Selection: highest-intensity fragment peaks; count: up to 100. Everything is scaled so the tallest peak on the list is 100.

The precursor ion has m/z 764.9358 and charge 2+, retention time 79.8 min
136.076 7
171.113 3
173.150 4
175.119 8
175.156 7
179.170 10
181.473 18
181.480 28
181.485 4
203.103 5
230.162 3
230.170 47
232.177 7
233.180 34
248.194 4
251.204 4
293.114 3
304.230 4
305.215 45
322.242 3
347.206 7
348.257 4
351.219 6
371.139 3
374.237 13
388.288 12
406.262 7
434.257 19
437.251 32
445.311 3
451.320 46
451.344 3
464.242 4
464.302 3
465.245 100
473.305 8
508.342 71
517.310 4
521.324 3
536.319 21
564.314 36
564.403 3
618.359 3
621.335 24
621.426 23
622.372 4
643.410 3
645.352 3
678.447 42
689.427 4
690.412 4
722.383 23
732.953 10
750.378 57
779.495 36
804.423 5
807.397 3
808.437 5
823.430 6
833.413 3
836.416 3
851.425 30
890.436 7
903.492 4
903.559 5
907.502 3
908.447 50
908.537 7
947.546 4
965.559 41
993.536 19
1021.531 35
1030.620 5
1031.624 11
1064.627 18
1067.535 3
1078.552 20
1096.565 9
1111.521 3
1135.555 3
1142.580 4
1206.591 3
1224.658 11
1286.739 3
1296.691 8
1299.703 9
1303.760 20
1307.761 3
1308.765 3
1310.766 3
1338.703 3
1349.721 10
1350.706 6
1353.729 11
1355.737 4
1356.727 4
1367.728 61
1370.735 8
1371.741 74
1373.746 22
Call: [+304.2071]-C[+57.0215]VGETGIGK[+304.2071] [tentative]; else [+304.2071]-C[+57.0215]VGETGLGK[+304.2071] [tentative]
Leucine and isoleucine cannot be told apart here.
Observed mass: 1527.857 Da
Ions assigned under the best match: 451.320 = y1 +K[+304.2071]; 508.342 = y2 +G; 621.426 = y3 +I; 678.447 = y4 +G; 779.495 = y5 +T; 908.537 = y6 +E; 965.559 = y7 +G; 1064.627 = y8 +V; 465.245 = b1 +[+304.2071]-C[+57.0215]; 564.314 = b2 +V; 621.335 = b3 +G; 750.378 = b4 +E; 851.425 = b5 +T; 908.447 = b6 +G; 1021.531 = b7 +I; 1078.552 = b8 +G; 947.546 = y7-H2O; 833.413 = b5-H2O; 890.436 = b6-H2O; 437.251 = a1; 536.319 = a2; 722.383 = a4; 823.430 = a5; 993.536 = a7; 171.113 = internal-GI; 305.215 = cleaved tag

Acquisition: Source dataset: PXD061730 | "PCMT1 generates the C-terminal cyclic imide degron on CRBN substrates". The study's record names Homo sapiens and Mus musculus. For digestion, trypsin was used. The mass spectrometer used was Orbitrap Eclipse, with HCD as the fragmentation method.